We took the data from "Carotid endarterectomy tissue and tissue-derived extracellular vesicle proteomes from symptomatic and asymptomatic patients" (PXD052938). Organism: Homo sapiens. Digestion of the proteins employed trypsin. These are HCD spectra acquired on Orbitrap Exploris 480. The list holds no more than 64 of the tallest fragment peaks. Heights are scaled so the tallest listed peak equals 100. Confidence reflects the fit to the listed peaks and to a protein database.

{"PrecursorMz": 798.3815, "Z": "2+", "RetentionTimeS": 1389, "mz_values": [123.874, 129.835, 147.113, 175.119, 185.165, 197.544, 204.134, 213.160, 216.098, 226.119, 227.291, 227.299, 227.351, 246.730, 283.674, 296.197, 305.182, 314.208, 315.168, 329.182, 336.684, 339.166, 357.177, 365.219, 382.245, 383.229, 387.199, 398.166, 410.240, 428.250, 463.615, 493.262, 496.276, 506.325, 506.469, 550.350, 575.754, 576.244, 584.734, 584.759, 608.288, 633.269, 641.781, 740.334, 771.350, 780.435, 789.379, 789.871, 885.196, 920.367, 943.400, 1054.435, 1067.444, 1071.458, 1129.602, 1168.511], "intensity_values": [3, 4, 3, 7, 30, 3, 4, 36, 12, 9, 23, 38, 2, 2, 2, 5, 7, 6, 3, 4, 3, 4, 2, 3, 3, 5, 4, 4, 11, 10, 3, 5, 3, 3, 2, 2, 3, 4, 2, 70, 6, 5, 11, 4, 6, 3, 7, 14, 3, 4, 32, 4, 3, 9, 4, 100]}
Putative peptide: VLTNPQGDYDTSTGK
Estimated confidence: 0.99
Modifications: none | Elemental formula: C67H106N18O27 | Calculated monoisotopic mass: 1594.7475 Da | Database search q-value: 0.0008 | From protein: Complement C1q subcomponent subunit C (C1QC, P02747) | Organism: Homo sapiens | Precursor neutral mass: 1594.748 Da | Order not fixed by the main ion series: V1-L2, G7-D8, T11-S12
Labelled peaks: 147.11 is y1, 185.17 is a2, 204.13 is y2, 213.16 is b2, 216.10 is TN internal, 226.12 is PQ internal, 296.20 is b3-H2O, 305.18 is y3, 314.21 is b3, 329.18 is LTN internal, 398.17 is PQGD internal, 410.24 is b4-H2O, 428.25 is b4, 493.26 is y5, 575.75 is y11-H2O²⁺, 576.24 is y11-NH3²⁺, 584.76 is y11²⁺, 608.29 is y6, 633.27 is y12-NH3²⁺, 641.78 is y12²⁺, 740.33 is y14-NH3²⁺, 771.35 is y7, 789.38 is parent-H2O²⁺, 789.87 is parent-NH3²⁺, 943.40 is y9, 1054.44 is y10-NH3, 1071.46 is y10, 1168.51 is y11